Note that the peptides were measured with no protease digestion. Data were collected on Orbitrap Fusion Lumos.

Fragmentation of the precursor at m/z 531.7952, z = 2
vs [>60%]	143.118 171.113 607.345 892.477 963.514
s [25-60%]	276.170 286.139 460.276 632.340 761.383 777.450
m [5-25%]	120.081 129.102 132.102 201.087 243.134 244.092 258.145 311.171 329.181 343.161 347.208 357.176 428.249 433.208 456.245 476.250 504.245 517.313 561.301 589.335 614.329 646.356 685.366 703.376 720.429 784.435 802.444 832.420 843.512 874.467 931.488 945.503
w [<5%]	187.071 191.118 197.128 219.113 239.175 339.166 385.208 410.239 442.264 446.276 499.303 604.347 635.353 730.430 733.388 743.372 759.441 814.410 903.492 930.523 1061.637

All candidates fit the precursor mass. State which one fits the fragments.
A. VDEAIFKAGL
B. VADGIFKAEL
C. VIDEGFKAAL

Answer: B, VADGIFKAEL. Matched b and y ion counts: 4 for A, 13 for B and 3 for C.

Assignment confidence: 99%
Fragment annotation: 892.477 = y_8 | 607.345 = y_5 | 143.118 = a_2 | 963.514 = y_9 | 171.113 = b_2 | 276.170 = int FK | 777.450 = y_7 | 286.139 = b_3 | 460.276 = y_4 | 931.488 = b_9 | 476.250 = int FKAE | 132.102 = y_1 | 357.176 = int ADGI | 428.249 = a_5 | 433.208 = int DGIF | 329.181 = int KAE | 343.161 = b_4 | 802.444 = b_8 | 874.467 = y_8-H2O | 243.134 = y_2-H2O | 720.429 = y_6 | 120.081 = Imm-F | 589.335 = y_5-H2O | 945.503 = y_9-H2O | 311.171 = int KAE-H2O | 347.208 = int FKA | 244.092 = int ADG | 784.435 = b_8-H2O | 258.145 = a_3 | 456.245 = b_5 | 201.087 = int AE | 759.441 = y_7-H2O | 446.276 = int GIFK | 903.492 = a_9 | 442.264 = y_4-H2O | 187.071 = int AD